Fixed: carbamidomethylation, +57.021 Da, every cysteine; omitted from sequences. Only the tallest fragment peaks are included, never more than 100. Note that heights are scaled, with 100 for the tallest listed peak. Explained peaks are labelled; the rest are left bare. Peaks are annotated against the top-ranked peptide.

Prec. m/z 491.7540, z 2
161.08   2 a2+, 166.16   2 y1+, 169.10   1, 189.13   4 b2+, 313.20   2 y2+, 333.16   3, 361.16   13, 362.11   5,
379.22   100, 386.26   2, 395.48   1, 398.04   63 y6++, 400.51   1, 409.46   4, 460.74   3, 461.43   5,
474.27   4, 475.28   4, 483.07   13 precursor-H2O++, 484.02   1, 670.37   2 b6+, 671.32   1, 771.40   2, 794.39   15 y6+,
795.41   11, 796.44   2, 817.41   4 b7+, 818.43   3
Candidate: TSPDRIFF - likely
Observed mass: 981.493 Da

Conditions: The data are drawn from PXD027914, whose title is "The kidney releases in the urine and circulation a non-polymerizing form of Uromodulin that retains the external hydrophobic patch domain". Sample origin: Homo sapiens. Sample conditions: method: Orbitrap Fusion Lumos, chymotrypsin digest, CID. Proteins were digested with chymotrypsin. Fragmentation: CID. Fragment tolerance: 0.5 m/z.